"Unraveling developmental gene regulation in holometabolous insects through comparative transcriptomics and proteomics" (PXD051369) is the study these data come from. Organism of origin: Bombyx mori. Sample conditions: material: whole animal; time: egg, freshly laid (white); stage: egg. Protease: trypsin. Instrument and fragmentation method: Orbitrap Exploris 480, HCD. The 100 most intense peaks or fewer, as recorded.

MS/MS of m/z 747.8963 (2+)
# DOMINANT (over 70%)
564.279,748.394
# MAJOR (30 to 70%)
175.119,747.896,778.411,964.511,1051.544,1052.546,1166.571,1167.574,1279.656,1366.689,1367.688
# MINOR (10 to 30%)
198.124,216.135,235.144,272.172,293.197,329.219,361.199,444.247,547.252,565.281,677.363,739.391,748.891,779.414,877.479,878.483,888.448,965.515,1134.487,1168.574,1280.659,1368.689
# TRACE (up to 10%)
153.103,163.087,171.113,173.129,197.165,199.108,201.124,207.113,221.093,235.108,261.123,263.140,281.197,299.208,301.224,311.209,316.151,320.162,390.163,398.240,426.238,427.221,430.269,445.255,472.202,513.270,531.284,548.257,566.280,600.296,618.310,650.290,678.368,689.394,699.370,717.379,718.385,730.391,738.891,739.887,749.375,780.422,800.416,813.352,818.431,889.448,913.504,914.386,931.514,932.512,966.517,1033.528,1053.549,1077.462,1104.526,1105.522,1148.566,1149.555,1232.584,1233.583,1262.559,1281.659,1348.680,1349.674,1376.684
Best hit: KSIDSSVTIPYER
Posterior probability: 0.99
Elemental formula: C65H107N17O23
Monoisotopic mass: 1493.7726 Da
Explained intensity: 75%
Backbone bonds with an ion: 10 of 12
Measured neutral mass: 1493.778 Da
Residues whose order the peaks leave open: P10-E12
Peaks accounted for:
SI-CO internal	173.13
y1	175.12
b2-H2O	198.12
b2-NH3	199.11
SI internal	201.12
b2	216.14
PY internal	261.12
a3	301.22
b3-H2O	311.21
SID internal	316.15
b3	329.22
b4-H2O	426.24
b4-NH3	427.22
b4	444.25
b4 isotope	445.26
b5-H2O	513.27
b5	531.28
y4-NH3	547.25
y4-NH3 isotope	548.26
y4	564.28
y4 isotope	565.28
y4 2nd isotope	566.28
b6-H2O	600.30
b6	618.31
y5	677.36
y5 isotope	678.37
b7-H2O	699.37
b7	717.38
b7 isotope	718.39
precursor-H2O²⁺	738.89
precursor-H2O²⁺ isotope	739.39
precursor-H2O²⁺ 2nd isotope	739.89
precursor²⁺	747.90
y6	778.41
y6 isotope	779.41
y6 2nd isotope	780.42
b8-H2O	800.42
b8	818.43
y7	877.48
y7 isotope	878.48
b9-H2O	913.50
b9	931.51
b9 isotope	932.51
y8	964.51
y8 isotope	965.52
y8 2nd isotope	966.52
y9-H2O	1033.53
y9	1051.54
y9 isotope	1052.55
y9 2nd isotope	1053.55
y10-H2O	1148.57
y10-NH3	1149.56
y10	1166.57
y10 isotope	1167.57
y10 2nd isotope	1168.57
y11	1279.66
y11 isotope	1280.66
y11 2nd isotope	1281.66
y12-H2O	1348.68
y12-H2O isotope	1349.67
y12	1366.69
y12 isotope	1367.69
y12 2nd isotope	1368.69